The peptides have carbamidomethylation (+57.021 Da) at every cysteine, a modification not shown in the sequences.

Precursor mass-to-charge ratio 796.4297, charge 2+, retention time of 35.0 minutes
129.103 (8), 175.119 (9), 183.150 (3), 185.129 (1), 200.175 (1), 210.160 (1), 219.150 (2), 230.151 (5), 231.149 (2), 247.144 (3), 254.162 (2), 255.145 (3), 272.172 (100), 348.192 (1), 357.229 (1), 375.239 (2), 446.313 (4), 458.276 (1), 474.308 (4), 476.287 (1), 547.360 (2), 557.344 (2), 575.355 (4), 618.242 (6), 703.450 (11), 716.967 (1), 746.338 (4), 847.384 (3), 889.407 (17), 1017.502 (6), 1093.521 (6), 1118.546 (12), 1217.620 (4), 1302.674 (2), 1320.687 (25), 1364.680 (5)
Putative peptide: KVFVTKPEEFDPR, 99%
Molecular formula: C74H114N18O21
Theoretical neutral mass: 1590.8406 Da
Stretches of unproven order: K1-V2, P7-D11
Annotated peaks: y1 at 175.119 | a2 at 200.175 | b2-H2O at 210.160 | VF-CO internal at 219.150 | TK internal at 230.151 | VF internal at 247.144 | y2-H2O at 254.162 | y2-NH3 at 255.145 | y2 at 272.172 | FVT internal at 348.192 | b3-H2O at 357.229 | b3 at 375.239 | a4 at 446.313 | b4 at 474.308 | FVTK internal at 476.287 | a5 at 547.360 | b5-H2O at 557.344 | b5 at 575.355 | PEEFD internal at 618.242 | b6 at 703.450 | y7 at 889.407 | y8 at 1017.502 | y9 at 1118.546 | y10 at 1217.620 | b11-H2O at 1302.674 | b11 at 1320.687 | y11 at 1364.680

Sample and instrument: Conditions of this sample: organism: Treponema phagedenis; material: cell pellet. Protease used: trypsin. These spectra were measured on Q Exactive.